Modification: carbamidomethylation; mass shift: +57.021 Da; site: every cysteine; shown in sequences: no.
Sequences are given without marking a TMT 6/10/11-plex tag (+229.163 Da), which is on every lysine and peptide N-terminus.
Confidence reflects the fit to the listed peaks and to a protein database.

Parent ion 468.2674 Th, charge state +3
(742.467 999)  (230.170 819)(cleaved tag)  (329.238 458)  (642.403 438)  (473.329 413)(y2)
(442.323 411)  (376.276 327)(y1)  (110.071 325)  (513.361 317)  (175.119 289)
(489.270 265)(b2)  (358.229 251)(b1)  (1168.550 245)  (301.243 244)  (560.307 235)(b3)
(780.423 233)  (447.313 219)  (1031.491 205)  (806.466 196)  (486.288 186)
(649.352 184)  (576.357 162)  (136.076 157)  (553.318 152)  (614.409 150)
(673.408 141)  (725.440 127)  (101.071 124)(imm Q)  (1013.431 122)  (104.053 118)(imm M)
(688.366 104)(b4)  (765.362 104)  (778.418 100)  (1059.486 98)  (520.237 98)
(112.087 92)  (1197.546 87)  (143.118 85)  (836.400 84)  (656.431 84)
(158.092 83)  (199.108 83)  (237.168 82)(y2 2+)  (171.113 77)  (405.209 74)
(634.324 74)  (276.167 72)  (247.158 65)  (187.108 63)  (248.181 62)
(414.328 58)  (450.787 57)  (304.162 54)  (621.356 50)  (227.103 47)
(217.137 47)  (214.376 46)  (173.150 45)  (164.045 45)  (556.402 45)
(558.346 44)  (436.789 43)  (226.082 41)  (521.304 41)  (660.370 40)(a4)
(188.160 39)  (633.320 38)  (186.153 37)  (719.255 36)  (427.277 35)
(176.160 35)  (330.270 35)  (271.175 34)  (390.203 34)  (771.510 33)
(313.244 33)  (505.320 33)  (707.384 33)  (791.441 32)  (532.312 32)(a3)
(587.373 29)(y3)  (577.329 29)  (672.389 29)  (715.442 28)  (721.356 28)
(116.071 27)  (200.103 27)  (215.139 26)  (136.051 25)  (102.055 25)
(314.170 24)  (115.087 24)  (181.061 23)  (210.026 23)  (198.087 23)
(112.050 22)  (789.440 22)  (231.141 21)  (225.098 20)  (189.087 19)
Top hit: QMAQQNPK
Match probability: 99%
Mods: only the fixed ones
Formula: C54[13C]8H105N15[15N]2O17S
Calculated mass: 1401.7804 Da
Share of listed intensity explained: 24%
Bonds covered: 7 of 7
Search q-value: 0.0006
Protein: Transcription factor SOX-15 (SOX15, O60248)
Residues: 66-73
Protein's organism: Homo sapiens
Order taken from the database: none

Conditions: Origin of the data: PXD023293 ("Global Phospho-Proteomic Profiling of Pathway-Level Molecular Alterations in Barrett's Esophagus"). This one is from Homo sapiens. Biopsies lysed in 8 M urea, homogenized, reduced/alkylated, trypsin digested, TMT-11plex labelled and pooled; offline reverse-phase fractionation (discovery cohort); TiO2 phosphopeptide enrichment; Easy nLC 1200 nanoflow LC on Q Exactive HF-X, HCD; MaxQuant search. The protease here was trypsin. Acquisition was done on Q Exactive HF-X. Where isotope peaks gave a fragment's charge, it was converted to its singly charged m/z.